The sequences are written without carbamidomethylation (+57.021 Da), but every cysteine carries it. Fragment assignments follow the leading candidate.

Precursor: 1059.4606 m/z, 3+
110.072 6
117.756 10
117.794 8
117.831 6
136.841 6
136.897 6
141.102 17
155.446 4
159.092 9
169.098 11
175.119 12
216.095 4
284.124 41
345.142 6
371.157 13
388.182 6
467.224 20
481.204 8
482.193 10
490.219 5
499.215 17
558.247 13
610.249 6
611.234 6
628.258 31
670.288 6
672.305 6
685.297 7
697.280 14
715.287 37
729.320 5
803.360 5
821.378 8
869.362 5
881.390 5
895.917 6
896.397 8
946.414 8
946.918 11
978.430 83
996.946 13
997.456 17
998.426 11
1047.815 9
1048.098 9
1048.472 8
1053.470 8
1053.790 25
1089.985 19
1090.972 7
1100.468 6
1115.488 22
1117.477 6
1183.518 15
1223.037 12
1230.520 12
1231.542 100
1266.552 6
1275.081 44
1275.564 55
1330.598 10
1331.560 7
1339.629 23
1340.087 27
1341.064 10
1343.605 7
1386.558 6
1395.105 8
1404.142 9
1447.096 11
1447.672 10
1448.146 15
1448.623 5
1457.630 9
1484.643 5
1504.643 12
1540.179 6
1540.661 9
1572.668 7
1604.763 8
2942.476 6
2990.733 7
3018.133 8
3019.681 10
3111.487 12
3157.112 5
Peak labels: 175.119 y1 +R; 467.224 y3 +YE; 881.390 y8; 978.430 y9 +P; 1115.488 y10 +H; 558.247 y10²⁺; 1230.520 y11 +D; 1343.605 y12 +I; 672.305 y12²⁺; 1457.630 y13 +N; 729.320 y13²⁺; 946.414 y16²⁺ +TWF; 996.946 y17²⁺ +T; 1089.985 y18²⁺ +W; 1231.542 y21²⁺ +PGE; 1275.081 y22²⁺ +S; 1504.643 y26²⁺; 1540.179 y27²⁺ +A; 169.098 b2 +PA; 284.124 b3 +D; 371.157 b4 +S; 499.215 b5 +Q; 628.258 b6 +E; 715.287 b7 +S; 869.362 b9 +PG; 998.426 b10 +E; 1386.558 b13 +WTT; 1572.668 b14 +W; 1223.037 y21-NH3²⁺; 1266.552 y22-NH3²⁺; 1330.598 y23-H2O²⁺; 1395.105 y24-NH3²⁺; 481.204 b5-H2O; 482.193 b5-NH3; 610.249 b6-H2O; 611.234 b6-NH3; 697.280 b7-H2O; 1090.972 b19-H2O²⁺; 141.102 a2; 1053.470 parent-H2O³⁺; 1053.790 parent-NH3³⁺; 345.142 internal-SQE; 110.072 imm(H); 159.092 imm(W); 946.918 y16²⁺ M+1; 997.456 y17²⁺ M+1
Best candidate: PADSQESPGEWTTWFNIDHPGGQGDYER (confidence 0.99)
Error: +1.8 ppm
Bonds covered: 21 of 27
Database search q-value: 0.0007
Protein match: Cartilage intermediate layer protein 1 (Cilp, Q66K08)
Protein positions: 46-73
Protein's organism: Mus musculus
Order taken from the database: P8-G9, G21-D25, Y26-E27

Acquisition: The biological material was derived from Mus musculus. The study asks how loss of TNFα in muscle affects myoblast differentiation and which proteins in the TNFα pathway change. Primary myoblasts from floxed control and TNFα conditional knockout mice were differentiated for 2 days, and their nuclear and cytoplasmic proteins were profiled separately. Sample details: material: primary myoblasts; genotype: floxed control (Tnf flox); time: 2 days differentiation; extract: nuclear protein fraction. Protease for the digest: trypsin. How were the spectra acquired? On Orbitrap Exploris 480, using HCD.